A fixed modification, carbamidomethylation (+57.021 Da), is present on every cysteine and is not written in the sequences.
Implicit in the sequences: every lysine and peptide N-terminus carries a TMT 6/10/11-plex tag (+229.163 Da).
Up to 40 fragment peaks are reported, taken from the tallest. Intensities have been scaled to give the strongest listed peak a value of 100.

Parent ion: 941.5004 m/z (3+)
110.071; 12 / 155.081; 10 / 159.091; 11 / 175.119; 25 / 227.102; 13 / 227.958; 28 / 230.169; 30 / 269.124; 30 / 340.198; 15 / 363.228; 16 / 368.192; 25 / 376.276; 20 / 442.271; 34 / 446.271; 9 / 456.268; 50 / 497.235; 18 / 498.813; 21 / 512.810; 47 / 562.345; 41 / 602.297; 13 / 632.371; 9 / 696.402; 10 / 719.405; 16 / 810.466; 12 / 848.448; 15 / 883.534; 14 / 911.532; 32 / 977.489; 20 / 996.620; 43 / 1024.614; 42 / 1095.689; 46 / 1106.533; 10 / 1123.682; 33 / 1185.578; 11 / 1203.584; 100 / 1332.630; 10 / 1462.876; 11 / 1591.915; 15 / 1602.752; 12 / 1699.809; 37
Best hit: RPELWIVPGGGVEPEEESSVTAVR
Confidence in the match: 99%
Other candidates: none
Elemental formula: C122[13C]4H201N32[15N]O40; Bonds covered: 15 of 23; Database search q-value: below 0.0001; Taxon: Drosophila melanogaster; Measured neutral mass: 2821.479 Da
Peak annotations: 175.119 y1 | 446.271 y4 | 632.371 y6 | 719.405 y7 | 848.448 y8 | 977.489 y9 | 1106.533 y10 | 1203.584 y11 | 602.297 y11 2+ | 1332.630 y12 | 1602.752 y16 | 1699.809 y17 | 363.228 b4 2+ | 911.532 b5 | 456.268 b5 2+ | 1024.614 b6 | 512.810 b6 2+ | 1123.682 b7 | 562.345 b7 2+ | 696.402 b11 2+ | 810.466 b13 2+ | 1185.578 y11-H2O | 883.534 a5 | 996.620 a6 | 1095.689 a7 | 155.081 int(PG) | 227.102 int(PE) | 269.124 int(PGGG) | 368.192 int(PGGGV) | 497.235 int(PGGGVE) | 159.091 imm. W | 230.169 intact tag

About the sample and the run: Source organism: Drosophila melanogaster. The digest was prepared with trypsin. Tandem mass spectra were obtained on Orbitrap Fusion by means of HCD fragmentation.